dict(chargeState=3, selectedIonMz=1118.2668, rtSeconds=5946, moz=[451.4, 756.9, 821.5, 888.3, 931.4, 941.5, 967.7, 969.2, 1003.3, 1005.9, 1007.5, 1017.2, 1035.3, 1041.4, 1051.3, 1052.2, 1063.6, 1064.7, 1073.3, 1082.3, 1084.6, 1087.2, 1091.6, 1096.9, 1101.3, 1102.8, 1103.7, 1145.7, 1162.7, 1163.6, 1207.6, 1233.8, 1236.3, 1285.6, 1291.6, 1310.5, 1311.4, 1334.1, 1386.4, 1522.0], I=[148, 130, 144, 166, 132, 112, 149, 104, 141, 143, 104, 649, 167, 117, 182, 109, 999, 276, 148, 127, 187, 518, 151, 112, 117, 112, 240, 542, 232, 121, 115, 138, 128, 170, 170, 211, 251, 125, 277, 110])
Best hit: [TMTpro]-VDIDDHTDLAIEYEVSAVPTVLAMK[TMTpro] (0.90)
PTMs: a TMTpro tag on the N-terminus and a TMTpro tag on K25 | Monoisotopic mass: 3351.7769 Da | Share of listed intensity explained: 55% | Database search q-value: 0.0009 | Source protein: Thioredoxin, mitochondrial (TXN2, Q99757) | Protein positions: 116-140 | Species: Homo sapiens | Residues the ladder does not order: V1-I11, Y13-E14, P19-A23
Peak identities: {"451.4": "y(1)", "1063.6": "y(7)", "1162.7": "y(8)", "1233.8": "y(9)", "756.9": "b(11)++", "821.5": "b(12)++", "967.7": "b(14)++", "1017.2": "b(15)++", "1145.7": "b(18)++", "1386.4": "b(23)++", "1310.5": "b(9)-H2O", "1087.2": "b(17)-H2O++", "1064.7": "y(7) isotope", "1163.6": "y(8) isotope"}

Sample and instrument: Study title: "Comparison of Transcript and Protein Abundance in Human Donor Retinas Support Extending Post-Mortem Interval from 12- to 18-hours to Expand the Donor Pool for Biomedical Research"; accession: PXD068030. Biological source: Homo sapiens. Conditions of this sample: material: retina (macular punch inferior to fovea); mixed in multiplex: post-mortem interval 12 h and 18 h, 7 donors; fraction: high pH fraction 28% acetonitrile. Cleavage enzyme: trypsin. The mass spectrometer used was Orbitrap Eclipse, with CID as the fragmentation method. Fragment tolerance: 0.5 m/z.